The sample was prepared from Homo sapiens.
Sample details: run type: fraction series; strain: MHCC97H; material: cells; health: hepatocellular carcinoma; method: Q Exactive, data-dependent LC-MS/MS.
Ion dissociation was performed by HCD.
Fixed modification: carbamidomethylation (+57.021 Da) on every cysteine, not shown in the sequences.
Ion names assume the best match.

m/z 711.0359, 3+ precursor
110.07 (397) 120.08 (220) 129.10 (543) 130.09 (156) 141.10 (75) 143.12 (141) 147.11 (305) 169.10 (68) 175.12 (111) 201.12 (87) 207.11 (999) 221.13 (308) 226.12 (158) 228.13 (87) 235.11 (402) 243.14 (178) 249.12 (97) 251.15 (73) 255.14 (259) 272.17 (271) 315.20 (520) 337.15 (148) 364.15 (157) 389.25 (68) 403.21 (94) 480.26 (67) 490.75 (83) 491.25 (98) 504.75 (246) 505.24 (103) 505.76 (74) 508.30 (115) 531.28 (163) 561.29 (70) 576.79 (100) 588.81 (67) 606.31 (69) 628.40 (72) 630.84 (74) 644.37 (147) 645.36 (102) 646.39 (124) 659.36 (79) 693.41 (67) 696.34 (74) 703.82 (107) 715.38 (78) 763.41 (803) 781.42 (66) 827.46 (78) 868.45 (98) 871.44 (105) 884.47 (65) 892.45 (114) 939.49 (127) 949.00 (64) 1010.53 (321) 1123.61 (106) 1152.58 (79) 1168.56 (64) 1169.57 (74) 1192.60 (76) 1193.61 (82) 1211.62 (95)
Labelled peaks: [(110.07, "H immonium"), (120.08, "F immonium"), (129.10, "y1-H2O+"), (130.09, "y1-NH3+"), (141.10, "internal PA-CO"), (147.11, "y1+"), (169.10, "internal PA"), (201.12, "y2-NH3+"), (207.11, "a2+"), (235.11, "b2+"), (243.14, "internal NK"), (251.15, "internal HI"), (315.20, "y3+"), (364.15, "b3+"), (403.21, "internal PPAH"), (504.75, "b9++"), (505.76, "y10++"), (531.28, "y5+"), (561.29, "b10++"), (630.84, "y12++"), (644.37, "y6+"), (763.41, "y15++"), (781.42, "y7+"), (827.46, "y16++"), (868.45, "y8+"), (871.44, "b8+"), (884.47, "y17++"), (939.49, "y9+"), (949.00, "y18++"), (1010.53, "y10+"), (1123.61, "y11+"), (1192.60, "b11+"), (1193.61, "b11+ isotope")]
Sequences that fit: {"SFENKPPAHIAASHLSEPAK": "very high"}
Mods: none | Formula: C95H147N27O29 | Precursor mass error: +0.0 ppm | Matched intensity: 67% | Bond coverage: 14 of 19 | From protein: Tight junction protein 1 (TJP1, Q07157) | Stretches of unproven order: S1-F2, P6-A8, S16-E17, P18-A19